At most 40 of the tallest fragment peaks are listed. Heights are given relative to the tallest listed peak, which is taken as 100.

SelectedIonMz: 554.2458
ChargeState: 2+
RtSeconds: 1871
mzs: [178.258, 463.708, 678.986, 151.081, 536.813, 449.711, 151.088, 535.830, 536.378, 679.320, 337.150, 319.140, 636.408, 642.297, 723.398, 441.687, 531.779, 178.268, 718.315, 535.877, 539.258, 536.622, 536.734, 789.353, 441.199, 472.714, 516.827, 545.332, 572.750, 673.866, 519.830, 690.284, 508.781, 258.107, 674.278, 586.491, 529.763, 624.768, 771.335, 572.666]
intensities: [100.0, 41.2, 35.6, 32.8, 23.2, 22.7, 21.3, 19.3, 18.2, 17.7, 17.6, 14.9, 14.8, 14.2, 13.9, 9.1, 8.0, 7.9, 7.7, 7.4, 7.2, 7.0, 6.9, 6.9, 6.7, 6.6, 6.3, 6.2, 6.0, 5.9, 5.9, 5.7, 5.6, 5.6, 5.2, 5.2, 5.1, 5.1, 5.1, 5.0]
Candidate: [Gln->pyro-Glu]-QPQESHVHY [high]
Calculated monoisotopic mass: 1106.4781 Da
Intensity explained: 21%
Peak assignments: y_2 (319.140) | y_5 (642.297) | y_6 (771.335) | b_3 (337.150) | b_6 (690.284) | b_7 (789.353) | b_8^2+ (463.708) | y_7-18^2+ (441.199) | y_7-17^2+ (441.687)

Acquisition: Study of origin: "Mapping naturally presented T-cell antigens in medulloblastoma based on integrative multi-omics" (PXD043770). The sample derives from Homo sapiens. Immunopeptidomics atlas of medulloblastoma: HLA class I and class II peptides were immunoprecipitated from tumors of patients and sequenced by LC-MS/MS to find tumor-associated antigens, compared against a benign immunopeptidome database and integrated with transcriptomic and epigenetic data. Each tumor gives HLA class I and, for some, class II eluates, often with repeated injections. Sample details: material: brain tumor tissue; clinical group: medulloblastoma; extract: HLA class I immunoprecipitation (W6/32). Was there a digestion step? No, the peptides were measured without protease treatment. Fragmentation: CID; instrument: Orbitrap Fusion Lumos.